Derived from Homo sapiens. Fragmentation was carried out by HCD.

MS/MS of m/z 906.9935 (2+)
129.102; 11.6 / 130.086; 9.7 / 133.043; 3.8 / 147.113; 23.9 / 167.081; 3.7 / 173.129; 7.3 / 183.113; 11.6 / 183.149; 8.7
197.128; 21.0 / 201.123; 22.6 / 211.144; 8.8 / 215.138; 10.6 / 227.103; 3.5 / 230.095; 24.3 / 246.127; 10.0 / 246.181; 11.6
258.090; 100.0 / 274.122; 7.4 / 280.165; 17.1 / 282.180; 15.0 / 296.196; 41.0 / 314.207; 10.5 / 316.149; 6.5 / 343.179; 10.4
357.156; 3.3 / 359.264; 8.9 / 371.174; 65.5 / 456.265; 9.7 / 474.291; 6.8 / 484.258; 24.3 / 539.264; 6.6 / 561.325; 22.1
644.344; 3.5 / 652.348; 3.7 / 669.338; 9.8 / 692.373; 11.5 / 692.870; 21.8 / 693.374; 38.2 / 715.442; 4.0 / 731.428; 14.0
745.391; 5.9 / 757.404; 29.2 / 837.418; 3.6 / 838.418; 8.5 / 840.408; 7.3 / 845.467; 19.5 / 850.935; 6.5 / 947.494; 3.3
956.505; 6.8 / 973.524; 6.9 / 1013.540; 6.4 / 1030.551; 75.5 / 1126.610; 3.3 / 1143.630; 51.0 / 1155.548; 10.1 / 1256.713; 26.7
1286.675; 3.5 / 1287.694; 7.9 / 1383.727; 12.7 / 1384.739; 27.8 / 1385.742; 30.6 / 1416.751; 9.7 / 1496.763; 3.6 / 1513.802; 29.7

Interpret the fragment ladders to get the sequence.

The precursor is at m/z 906.9935, its charge is 2+, and its neutral mass is 1811.972 Da.

y fragments, read from the C-terminus, starting with one water and one proton (19.018):
y1 147.113: +128.095 = K
y2 246.181: +99.068 = V
y3 359.264: +113.083 = L/I
y4 474.291: +115.027 = D
y5 561.325: +87.034 = S
y7 731.428: +170.103 = maybe A + V, or G + L/I; order not shown
y8 845.467: +114.039 = N
y9 973.524: +128.057 = Q
y10 1030.551: +57.027 = G
y11 1143.630: +113.079 = L/I
y12 1256.713: +113.083 = L/I
y13 1416.751: +160.038 = C(+57.02)
y14 1513.802: +97.051 = P
Difference between MH+ and the last y ion: 299.18 = maybe L/I + W; order not shown

These singly charged ions give only part of the sequence: [299.18 Da]PC[Carbamidomethyl]LLGQN[170.103 Da]SDLVK. L stands for leucine or isoleucine, which have the same mass.

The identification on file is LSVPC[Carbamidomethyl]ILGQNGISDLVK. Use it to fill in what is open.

LSV weighs 299.185, for the gap of 299.18.
GI weighs 170.106, for the gap of 170.103.
Whole peptide: calculated 1811.982 Da, measured 1811.972.

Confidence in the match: confident, 99%
Annotation:
m/z 129.102: y1-H2O
m/z 130.086: y1-NH3
m/z 133.043: immonium C(cam)
m/z 147.113: y1
m/z 173.129: a2
m/z 183.113: b2-H2O
m/z 197.128: internal-VP
m/z 201.123: b2
m/z 230.095: internal-PC[Carbamidomethyl]-CO
m/z 246.127: internal-C[Carbamidomethyl]I-CO
m/z 246.181: y2
m/z 258.090: internal-PC[Carbamidomethyl]
m/z 274.122: internal-C[Carbamidomethyl]I
m/z 282.180: b3-H2O
m/z 316.149: internal-ISD
m/z 357.156: internal-VPC[Carbamidomethyl]
m/z 359.264: y3
m/z 371.174: internal-PC[Carbamidomethyl]I
m/z 474.291: y4
m/z 484.258: internal-PC[Carbamidomethyl]IL
m/z 539.264: b5-H2O
m/z 561.325: y5
m/z 652.348: b6-H2O
m/z 669.338: internal-PC[Carbamidomethyl]ILGQ
m/z 731.428: y7
m/z 757.404: y14^2
m/z 845.467: y8
m/z 956.505: y9-NH3
m/z 973.524: y9
m/z 1030.551: y10
m/z 1126.610: y11-NH3
m/z 1143.630: y11
m/z 1256.713: y12
m/z 1416.751: y13
m/z 1496.763: y14-NH3
m/z 1513.802: y14